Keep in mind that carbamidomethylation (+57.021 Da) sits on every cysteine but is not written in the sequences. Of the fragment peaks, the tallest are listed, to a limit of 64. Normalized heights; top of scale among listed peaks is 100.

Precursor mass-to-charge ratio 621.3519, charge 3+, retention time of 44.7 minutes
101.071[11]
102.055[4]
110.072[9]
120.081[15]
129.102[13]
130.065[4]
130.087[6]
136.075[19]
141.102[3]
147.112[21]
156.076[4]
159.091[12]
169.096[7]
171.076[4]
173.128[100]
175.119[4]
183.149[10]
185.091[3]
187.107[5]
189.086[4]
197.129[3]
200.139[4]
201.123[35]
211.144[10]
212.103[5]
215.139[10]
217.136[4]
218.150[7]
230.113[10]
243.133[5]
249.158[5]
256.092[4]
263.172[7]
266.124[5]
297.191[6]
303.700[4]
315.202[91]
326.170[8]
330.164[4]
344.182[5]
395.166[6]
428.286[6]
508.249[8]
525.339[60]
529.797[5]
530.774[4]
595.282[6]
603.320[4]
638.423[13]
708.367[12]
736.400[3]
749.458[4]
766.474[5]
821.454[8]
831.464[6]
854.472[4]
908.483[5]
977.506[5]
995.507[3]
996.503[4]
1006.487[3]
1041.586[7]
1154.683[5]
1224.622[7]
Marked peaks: 147.112 is y1 | 218.150 is y2 | 315.202 is y3 | 428.286 is y4 | 525.339 is y5 | 263.172 is y5^2+ | 638.423 is y6 | 766.474 is y7 | 1041.586 is y10 | 1154.683 is y11 | 831.464 is y16^2+ | 201.123 is b2 | 330.164 is b3 | 595.282 is b6 | 708.367 is b7 | 821.454 is b8 | 908.483 is b9 | 995.507 is b10 | 1224.622 is b12 | 129.102 is y1-H2O | 130.087 is y1-NH3 | 200.139 is y2-H2O | 297.191 is y3-H2O | 749.458 is y7-NH3 | 977.506 is b10-H2O | 173.128 is a2 | 141.102 is PA-CO internal | 169.096 is PA internal | 171.076 is ST-H2O internal | 183.149 is IP-CO internal | 189.086 is ST internal | 211.144 is IP internal | 212.103 is TQ-H2O internal | 215.139 is LE-CO internal | 230.113 is TQ internal | 243.133 is LE internal | 266.124 is AGH internal | 395.166 is EAGH internal | 101.071 is Imm-Q | 102.055 is Imm-E | 110.072 is Imm-H
Top hit: SLEAGHLLSSTQIPLPAK
How sure: almost certain, 99%
Elemental formula: C83H140N22O26
Monoisotopic mass: 1861.0309 Da
Precursor error: +1.6 ppm
Intensity explained: 80%
Observed mass: 1861.034 Da
Order not fixed by the main ion series: S1-L2, A4-H6

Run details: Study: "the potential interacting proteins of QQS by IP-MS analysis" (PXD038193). The sample was prepared from Arabidopsis thaliana. Conditions of this sample: material: anthers; time: flower stage 12-15; genotype: wild type; extract: anti-FLAG immunoprecipitation. The protein sample was treated with trypsin for digestion. The instrument in this experiment was LTQ; ions were fragmented by HCD.